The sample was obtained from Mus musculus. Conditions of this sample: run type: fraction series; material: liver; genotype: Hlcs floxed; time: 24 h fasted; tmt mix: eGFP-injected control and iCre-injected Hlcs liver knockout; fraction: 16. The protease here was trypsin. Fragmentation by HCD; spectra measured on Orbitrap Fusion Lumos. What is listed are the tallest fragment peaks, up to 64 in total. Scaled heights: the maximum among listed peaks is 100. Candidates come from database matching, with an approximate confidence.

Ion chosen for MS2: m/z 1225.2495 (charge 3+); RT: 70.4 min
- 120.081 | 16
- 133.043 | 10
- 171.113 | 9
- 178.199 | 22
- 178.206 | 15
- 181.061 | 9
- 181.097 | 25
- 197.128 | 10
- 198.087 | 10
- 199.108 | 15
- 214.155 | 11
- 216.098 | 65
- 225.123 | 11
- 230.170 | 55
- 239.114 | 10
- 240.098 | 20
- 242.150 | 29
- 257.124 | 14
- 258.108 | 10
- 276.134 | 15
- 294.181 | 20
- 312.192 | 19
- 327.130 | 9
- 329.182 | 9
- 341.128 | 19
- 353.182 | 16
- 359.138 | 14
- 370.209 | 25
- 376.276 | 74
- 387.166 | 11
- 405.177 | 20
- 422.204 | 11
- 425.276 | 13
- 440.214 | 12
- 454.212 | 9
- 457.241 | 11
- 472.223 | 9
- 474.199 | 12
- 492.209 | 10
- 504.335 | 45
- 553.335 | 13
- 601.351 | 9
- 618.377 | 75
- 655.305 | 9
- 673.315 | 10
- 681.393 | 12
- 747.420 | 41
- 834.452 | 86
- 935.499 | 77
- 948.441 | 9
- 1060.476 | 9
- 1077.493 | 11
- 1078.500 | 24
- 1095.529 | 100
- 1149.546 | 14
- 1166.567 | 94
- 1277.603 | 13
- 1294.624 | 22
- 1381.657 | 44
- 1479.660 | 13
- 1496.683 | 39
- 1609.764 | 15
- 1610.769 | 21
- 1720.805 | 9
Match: SQIGASEFQEFC[+57.0215]PTILQQLDSQAC[+57.0215]TSENQK[+229.1629]
Confidence in the match: 99%
Other possibilities: nothing close
Modified residues: carbamidomethylation on C12, carbamidomethylation on C24 and a TMT 6/10/11-plex tag on K30
Elemental formula: C152[13C]4H246N41[15N]O56S2
Bond coverage: 18 of 29
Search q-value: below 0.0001
Source protein: Metal cation symporter ZIP14 (Slc39a14, Q75N73)
Location: 105-134
Protein's organism: Mus musculus
Measured neutral mass: 3672.727 Da
Residues the ladder does not order: S1-Q2, G4-A5, S6-E7, F8-Q9, F11-Q18
Fragment assignments: imm F = 120.081, imm C(cam) = 133.043, IG internal = 171.113, PT-H2O internal = 181.097, b2-H2O+ = 198.087, PT internal = 199.108, QI-CO internal = 214.155, b2+ = 216.098, cleaved tag = 230.170, QE-H2O internal = 240.098, QI internal = 242.150, QQ internal = 257.124, QE internal = 258.108, FQ internal = 276.134, PTI-H2O internal = 294.181, PTI internal = 312.192, b3+ = 329.182, C[+57.0215]PT-H2O internal = 341.128, C[+57.0215]PT internal = 359.138, LQQ internal = 370.209, y1+ = 376.276, EFQ-H2O internal = 387.166, EFQ internal = 405.177, PTIL internal = 425.276, b5-NH3+ = 440.214, b5+ = 457.241, C[+57.0215]PTI internal = 472.223, SEFQ internal = 492.209, y2+ = 504.335, PTILQ internal = 553.335, y3-NH3+ = 601.351, y3+ = 618.377, b7-H2O+ = 655.305, b7+ = 673.315, PTILQQ internal = 681.393, y4+ = 747.420, y5+ = 834.452, y6+ = 935.499, b9+ = 948.441, b10+ = 1077.493, y7-NH3+ = 1078.500, y7+ = 1095.529, y8-NH3+ = 1149.546, y8+ = 1166.567, y9-NH3+ = 1277.603, y9+ = 1294.624, y10+ = 1381.657, y11-NH3+ = 1479.660, y11+ = 1496.683, y12+ = 1609.764, y12+ M+1 = 1610.769, y13-NH3+ = 1720.805